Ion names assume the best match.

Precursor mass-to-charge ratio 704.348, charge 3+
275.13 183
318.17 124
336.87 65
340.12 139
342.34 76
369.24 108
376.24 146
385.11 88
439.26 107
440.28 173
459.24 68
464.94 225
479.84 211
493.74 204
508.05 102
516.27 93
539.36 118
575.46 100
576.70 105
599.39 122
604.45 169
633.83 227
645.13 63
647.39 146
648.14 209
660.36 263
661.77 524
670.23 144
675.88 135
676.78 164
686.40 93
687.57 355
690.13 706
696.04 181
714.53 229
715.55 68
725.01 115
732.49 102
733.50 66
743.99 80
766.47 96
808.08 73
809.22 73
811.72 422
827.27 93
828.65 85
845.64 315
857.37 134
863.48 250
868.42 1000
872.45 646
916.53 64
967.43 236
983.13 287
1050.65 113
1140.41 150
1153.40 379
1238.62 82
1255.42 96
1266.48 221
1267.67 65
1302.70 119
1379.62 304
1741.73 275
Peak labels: 275.13 -> y2; 340.12 -> a2; 376.24 -> y3; 479.84 -> y8^2; 633.83 -> b10^2; 690.13 -> b11^2; 732.49 -> y6; 811.72 -> b13^2; 845.64 -> y7; 863.48 -> y15-H2O^2; 868.42 -> b14^2; 872.45 -> y15^2; 983.13 -> b16^2; 1153.40 -> b9; 1266.48 -> b10; 1267.67 -> b10 iso1; 1379.62 -> b11
Suggested sequence: (+57.02)-FYPEDVSEELIQDITQK, likely, 70%
Observed mass: 2110.022 Da

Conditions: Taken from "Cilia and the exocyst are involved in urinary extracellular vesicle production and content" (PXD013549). The sample material stems from Canis lupus familiaris. Conditions of this sample: strain: MDCK; material: extracellular vesicles from conditioned medium; medium: MEM with 5% exosome-depleted FBS; extract: ultracentrifugation pellet, tryptic digest. Digestion enzyme: trypsin. Measured on LTQ Orbitrap Elite. Fragment m/z values are accurate only to about 0.5.